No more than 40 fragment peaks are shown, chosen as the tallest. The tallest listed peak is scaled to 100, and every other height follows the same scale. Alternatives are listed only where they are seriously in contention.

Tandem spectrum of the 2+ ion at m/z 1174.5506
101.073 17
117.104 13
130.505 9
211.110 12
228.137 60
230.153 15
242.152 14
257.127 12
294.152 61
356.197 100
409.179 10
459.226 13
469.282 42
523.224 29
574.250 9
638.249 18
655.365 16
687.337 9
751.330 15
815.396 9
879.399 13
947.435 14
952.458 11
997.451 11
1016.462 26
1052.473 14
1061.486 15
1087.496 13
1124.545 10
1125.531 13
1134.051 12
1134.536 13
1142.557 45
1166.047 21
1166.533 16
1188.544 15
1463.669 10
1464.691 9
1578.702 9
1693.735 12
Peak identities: y2 +M[+15.9949]K = 294.152 | y3 +D = 409.179 | y4 +N = 523.224 | y5 +D = 638.249 | y6 +L = 751.330 | y7 +Q = 879.399 | y8 +H = 1016.462 | y9 +A = 1087.496 | y10 +T = 1188.544 | y12 +FQ = 1463.669 | y13 +D = 1578.702 | y14 +D = 1693.735 | b2 +VQ = 228.137 | b3 +Q = 356.197 | b4 +L = 469.282 | b5 +W = 655.365 | y2-CH4SO = 230.153 | y4-CH4SO = 459.226 | y5-CH4SO = 574.250 | y6-CH4SO = 687.337 | y7-CH4SO = 815.396 | y8-CH4SO = 952.458 | y10-CH4SO = 1124.545 | y17-NH3^2+ = 1052.473 | b2-NH3 = 211.110 | internal QL = 242.152 | internal QQ = 257.127 | imm Q = 101.073
Peptide: VQQLWDDFQTAHQLDNDM[+15.9949]K (confidence 99%)
Modifications: oxidation on M18; Formula: C101H150N28O35S; Precursor error: +13.9 ppm; Explained intensity: 76%; Observed mass: 2347.087 Da; Stretches of unproven order: V1-Q2, F8-Q9, M18-K19

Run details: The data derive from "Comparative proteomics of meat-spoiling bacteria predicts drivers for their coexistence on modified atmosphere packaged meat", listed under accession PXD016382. Protease: trypsin. Spectra were acquired by HCD fragmentation; the instrument was Q Exactive HF-X.